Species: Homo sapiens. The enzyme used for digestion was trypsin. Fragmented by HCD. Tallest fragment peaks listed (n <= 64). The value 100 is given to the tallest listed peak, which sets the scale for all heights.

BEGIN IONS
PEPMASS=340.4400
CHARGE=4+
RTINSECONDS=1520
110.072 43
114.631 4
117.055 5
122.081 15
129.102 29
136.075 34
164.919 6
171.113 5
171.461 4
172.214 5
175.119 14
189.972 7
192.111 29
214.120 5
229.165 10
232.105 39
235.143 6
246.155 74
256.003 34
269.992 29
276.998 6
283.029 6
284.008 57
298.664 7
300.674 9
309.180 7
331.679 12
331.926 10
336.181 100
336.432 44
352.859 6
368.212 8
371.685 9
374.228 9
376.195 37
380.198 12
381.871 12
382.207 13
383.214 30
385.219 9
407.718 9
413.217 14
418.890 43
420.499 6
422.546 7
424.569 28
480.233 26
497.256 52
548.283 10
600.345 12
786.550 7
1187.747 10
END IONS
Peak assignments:
175.119: y1 +R
246.155: y2 +A
383.214: y3 +H
192.111: y3(2+)
497.256: y4 +N
298.664: y5(2+) +V
380.198: y6(2+) +Y
381.871: y9(3+) +RLD
424.569: y10(3+) +K
600.345: b5
300.674: b5(2+)
382.207: b6(2+) +Y
480.233: y4-17
371.685: y6-17(2+)
548.283: b9-18(2+)
336.181: precursor-17(4+)
214.120: VN internal
385.219: RLD internal
110.072: immonium H
136.075: immonium Y
336.432: precursor-17(4+) 13C
Proposed sequence: SKRLDYVNHAR - fairly confident, 90%
Modified residues: none | Precursor mass error: +6.9 ppm | Intensity explained: 56% | Cleavages seen: 8 of 10 | Protein match: Snurportin-1 (SNUPN, O95149) | Protein positions: 53-63 | Organism: Homo sapiens | Observed mass: 1357.731 Da